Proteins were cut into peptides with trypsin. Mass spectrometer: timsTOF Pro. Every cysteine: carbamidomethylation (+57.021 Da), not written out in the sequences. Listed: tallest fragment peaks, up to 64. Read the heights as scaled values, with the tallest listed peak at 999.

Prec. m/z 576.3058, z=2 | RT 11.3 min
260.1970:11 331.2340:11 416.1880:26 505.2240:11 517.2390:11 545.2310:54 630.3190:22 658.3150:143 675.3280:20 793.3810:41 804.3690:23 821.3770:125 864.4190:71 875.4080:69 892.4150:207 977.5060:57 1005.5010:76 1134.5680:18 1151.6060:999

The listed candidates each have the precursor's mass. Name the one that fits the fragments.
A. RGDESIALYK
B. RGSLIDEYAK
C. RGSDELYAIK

It is C, RGSDELYAIK. b and y ions that find a matching peak: 3 for A, 1 for B and 8 for C.

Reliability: very strong, 99%
Fragment ions:
260.20  y2
331.23  y3
416.19  b4
517.24  a5
545.23  b5
630.32  a6
658.32  b6
793.38  a7
821.38  b7
864.42  a8
892.42  b8
977.51  a9
1005.50  b9
1151.61  precursor
Probably mixed in: YLAEVAAGDDK, 2+, precursor 576.28. Ions: y5 505.22, y7 675.33, y8 804.37, y9 875.41